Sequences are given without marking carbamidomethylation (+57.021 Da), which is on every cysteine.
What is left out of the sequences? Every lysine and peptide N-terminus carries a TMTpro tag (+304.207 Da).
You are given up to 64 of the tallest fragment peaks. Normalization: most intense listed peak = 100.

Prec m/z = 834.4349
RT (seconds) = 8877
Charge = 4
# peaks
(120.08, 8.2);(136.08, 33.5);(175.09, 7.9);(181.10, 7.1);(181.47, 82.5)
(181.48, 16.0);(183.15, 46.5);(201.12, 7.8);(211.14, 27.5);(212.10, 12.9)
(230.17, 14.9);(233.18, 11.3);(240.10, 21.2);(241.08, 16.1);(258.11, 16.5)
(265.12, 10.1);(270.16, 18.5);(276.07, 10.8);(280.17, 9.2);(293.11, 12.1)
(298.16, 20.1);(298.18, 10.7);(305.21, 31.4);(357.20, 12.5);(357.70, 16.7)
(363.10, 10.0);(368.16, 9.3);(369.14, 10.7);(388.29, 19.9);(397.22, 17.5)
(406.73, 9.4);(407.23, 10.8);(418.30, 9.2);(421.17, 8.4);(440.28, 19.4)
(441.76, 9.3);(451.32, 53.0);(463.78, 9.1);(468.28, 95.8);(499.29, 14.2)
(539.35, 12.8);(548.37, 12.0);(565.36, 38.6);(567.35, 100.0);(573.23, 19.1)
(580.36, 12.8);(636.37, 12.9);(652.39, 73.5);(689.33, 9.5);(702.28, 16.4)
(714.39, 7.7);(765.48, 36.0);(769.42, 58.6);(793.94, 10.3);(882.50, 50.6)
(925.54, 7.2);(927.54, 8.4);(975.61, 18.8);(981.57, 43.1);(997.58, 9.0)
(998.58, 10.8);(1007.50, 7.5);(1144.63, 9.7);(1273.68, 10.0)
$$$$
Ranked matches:
  YVW[Oxidation]LVYEQEQPLSCDEPILSNK - probable, 90%
Modified residues: oxidation on W3
Mass error: +0.5 ppm
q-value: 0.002
From protein: Phosphatidylethanolamine-binding protein 1 (Pebp1, P70296)
Location: 120-141
Species: Mus musculus
Residues whose order the peaks leave open: Q8-E16, P17-I18
Fragment assignments:
136.08,Y immonium
183.15,int. PL-28
201.12,int. LS
211.14,int. PL
240.10,int. EQ-18
258.11,int. EQ
265.12,int. YE-28
276.07,int. CD
280.17,int. PLS-18
293.11,int. YE
298.18,int. PLS
305.21,intact tag
363.10,int. SCD
421.17,int. YEQ
440.28,a1
451.32,y1
468.28,b1
539.35,a2
565.36,y2
567.35,b2
573.23,int. PLSCD
652.39,y3
702.28,int. PLSCDE
765.48,y4
769.42,b3
882.50,b4
975.61,y6
981.57,b5
1144.63,b6
1273.68,b7

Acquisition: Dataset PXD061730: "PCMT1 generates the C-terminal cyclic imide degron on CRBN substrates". The study covers Homo sapiens and Mus musculus. The sample: run type: fraction series; material: hippocampus; tmt channels: wild type and Crbn knockout mice (4 each); fraction: 10. Enzyme used for proteolysis: trypsin. Spectra were recorded on Orbitrap Eclipse using HCD fragmentation.